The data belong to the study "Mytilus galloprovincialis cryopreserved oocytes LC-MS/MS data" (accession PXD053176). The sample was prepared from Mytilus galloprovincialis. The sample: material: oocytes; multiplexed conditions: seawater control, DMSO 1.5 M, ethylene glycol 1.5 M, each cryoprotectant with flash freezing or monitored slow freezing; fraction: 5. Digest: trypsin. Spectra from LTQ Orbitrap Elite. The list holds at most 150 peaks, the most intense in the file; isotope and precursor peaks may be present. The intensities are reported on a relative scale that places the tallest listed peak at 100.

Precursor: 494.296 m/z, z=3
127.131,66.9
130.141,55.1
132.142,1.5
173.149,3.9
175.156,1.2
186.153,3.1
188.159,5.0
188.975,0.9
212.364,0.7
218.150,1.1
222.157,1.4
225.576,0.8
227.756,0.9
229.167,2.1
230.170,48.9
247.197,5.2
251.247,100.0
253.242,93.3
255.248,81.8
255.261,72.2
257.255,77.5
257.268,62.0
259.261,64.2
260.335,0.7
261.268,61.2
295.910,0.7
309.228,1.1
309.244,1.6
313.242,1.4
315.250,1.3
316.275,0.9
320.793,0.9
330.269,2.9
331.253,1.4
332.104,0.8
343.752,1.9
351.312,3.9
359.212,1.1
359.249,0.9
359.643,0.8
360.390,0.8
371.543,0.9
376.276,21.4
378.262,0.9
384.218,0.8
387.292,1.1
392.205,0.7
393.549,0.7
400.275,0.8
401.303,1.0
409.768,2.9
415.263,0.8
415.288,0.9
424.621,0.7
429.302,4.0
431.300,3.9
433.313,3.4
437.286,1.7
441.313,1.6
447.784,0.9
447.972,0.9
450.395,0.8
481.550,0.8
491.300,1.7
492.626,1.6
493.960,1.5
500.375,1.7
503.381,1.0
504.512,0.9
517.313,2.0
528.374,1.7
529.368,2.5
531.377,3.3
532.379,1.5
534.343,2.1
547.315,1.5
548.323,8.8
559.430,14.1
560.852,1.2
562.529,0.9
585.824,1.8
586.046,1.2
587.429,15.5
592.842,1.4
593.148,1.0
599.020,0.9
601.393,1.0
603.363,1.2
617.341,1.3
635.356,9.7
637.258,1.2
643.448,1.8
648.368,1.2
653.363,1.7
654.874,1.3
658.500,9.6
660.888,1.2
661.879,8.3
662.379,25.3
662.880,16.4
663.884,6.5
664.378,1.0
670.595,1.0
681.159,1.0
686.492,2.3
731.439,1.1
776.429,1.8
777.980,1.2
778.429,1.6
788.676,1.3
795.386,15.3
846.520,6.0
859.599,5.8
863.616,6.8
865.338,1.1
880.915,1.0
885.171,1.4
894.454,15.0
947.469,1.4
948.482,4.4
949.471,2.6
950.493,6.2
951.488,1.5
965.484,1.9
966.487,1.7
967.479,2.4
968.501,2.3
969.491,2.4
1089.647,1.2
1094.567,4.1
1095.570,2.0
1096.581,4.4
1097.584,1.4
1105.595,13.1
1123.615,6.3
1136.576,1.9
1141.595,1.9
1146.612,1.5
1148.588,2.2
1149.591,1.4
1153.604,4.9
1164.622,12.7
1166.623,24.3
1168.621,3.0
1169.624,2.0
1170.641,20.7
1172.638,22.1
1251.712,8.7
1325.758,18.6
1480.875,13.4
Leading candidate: [TMT6plex]-K[TMT6plex]VC[Carbamidomethyl]SGDK[TMT6plex] (0.90)
Elemental formula: C55[13C]12H116N13[15N]3O18S
Calculated mass: 1479.8688 Da
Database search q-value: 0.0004
Measured neutral mass: 1479.866 Da
Explained peaks: 127.131 tag reporter, 130.141 tag reporter, 230.170 whole tag, 343.752 b2++, 359.249 y1-NH3, 376.276 y1, 491.300 y2, 548.323 y3, 559.430 a1, 587.429 b1, 617.341 y4-H2O, 635.356 y4, 658.500 a2, 686.492 b2, 795.386 y5, 846.520 b3, 894.454 y6, 1480.875 prec